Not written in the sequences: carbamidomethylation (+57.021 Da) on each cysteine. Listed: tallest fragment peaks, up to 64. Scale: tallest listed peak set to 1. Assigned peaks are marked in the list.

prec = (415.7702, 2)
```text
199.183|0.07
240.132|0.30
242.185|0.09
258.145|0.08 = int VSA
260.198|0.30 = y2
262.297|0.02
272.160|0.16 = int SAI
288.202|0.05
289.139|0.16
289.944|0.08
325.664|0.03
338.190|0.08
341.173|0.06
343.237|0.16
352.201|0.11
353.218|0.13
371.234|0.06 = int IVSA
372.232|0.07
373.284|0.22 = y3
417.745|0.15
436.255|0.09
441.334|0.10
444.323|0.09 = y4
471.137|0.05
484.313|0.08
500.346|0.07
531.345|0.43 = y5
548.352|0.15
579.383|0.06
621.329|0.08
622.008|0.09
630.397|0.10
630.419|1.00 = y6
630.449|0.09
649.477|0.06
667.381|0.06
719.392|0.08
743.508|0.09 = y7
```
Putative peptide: SIVSAILK
Probability correct: 99%
Also possible: none
Mods: none | Chemical formula: C38H71N9O11 | Calculated monoisotopic mass: 829.5273 Da | Mass error: -1.8 ppm | Bond coverage: 6 of 7 | Order not shown by the fragments: L7-K8

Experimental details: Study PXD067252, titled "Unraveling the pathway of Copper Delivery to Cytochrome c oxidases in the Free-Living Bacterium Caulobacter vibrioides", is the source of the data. The analysed material came from Caulobacter vibrioides NA1000. Experimental condition: strain: NA1000; material: whole cells. Enzymatic digestion was performed using trypsin. Instrument for these spectra: timsTOF Pro.